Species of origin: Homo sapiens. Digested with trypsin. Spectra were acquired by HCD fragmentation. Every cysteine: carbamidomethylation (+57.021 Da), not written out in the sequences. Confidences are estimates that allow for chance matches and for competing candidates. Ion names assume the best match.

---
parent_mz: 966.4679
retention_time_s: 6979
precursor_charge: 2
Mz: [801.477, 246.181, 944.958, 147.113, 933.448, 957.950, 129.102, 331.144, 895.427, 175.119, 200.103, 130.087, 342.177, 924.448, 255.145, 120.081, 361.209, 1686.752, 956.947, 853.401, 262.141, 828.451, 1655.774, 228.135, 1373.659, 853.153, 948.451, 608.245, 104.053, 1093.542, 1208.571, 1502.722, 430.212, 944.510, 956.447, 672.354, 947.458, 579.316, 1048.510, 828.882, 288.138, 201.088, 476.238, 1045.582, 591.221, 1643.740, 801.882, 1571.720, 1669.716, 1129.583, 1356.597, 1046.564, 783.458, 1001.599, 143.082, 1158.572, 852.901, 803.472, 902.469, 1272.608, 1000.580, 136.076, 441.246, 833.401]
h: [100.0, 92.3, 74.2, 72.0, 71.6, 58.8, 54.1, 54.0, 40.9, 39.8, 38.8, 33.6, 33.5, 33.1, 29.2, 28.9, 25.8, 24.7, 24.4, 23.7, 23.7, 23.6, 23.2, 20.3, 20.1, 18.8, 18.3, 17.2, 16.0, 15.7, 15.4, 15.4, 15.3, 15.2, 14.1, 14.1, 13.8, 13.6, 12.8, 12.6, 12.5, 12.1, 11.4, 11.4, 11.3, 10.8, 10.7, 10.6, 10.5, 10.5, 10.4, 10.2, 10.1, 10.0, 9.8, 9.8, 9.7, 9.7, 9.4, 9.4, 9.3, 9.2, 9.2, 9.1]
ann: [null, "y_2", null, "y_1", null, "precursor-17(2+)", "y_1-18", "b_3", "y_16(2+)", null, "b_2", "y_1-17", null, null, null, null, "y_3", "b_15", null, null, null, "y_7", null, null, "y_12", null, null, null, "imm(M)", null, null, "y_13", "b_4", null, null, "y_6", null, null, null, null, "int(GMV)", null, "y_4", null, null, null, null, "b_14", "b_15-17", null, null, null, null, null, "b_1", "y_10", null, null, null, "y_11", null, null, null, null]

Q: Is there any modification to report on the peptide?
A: Yes. On the peptide: carbamylation on the N-terminus.

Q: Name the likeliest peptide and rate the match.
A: [Carbamyl]-VGMVETNSQDRPVDDVK
Assignment confidence: high, 99%
Lower-ranked matches: none